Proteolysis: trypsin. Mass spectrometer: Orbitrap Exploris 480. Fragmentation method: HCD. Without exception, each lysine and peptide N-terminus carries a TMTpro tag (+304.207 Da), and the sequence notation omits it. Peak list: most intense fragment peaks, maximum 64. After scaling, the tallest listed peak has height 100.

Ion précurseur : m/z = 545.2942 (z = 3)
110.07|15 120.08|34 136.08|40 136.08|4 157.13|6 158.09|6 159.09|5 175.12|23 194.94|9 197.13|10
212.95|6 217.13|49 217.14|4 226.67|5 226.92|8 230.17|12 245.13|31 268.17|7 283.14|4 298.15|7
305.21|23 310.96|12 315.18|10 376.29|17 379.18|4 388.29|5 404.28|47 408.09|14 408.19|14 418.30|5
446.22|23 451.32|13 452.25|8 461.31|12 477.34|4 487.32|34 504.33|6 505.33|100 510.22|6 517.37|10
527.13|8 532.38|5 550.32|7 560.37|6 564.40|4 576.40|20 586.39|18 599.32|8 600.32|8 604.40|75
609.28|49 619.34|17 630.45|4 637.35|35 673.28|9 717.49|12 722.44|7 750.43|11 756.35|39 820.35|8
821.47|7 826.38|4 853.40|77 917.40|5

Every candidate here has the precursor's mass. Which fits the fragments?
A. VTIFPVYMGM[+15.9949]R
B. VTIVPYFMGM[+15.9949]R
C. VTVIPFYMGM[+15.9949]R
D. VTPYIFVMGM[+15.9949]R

Answer: C (VTVIPFYMGM[+15.9949]R).

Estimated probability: 90%
Runners-up: VTVIPFYM[+15.9949]GMR (confidence 10%)
Peak assignments, taking the likeliest candidate: y1 +R (175.12), y3 +GM[+15.9949] (379.18), y4 +M (510.22), y5 +Y (673.28), y6 +F (820.35), y7 +P (917.40), b1 +V (404.28), b2 +T (505.33), b3 +V (604.40), b4 +I (717.49), y1-NH3 (158.09), y3-CH4SO (315.18), y4-CH4SO (446.22), y5-CH4SO (609.28), y6-CH4SO (756.35), y7-CH4SO (853.40), b2-H2O (487.32), b3-H2O (586.39), a1 (376.29), a2 (477.34), a3 (576.40), int PF-CO (217.13), int PF (245.13), int PFY (408.19), imm. F (120.08), imm. Y (136.08), whole tag (305.21)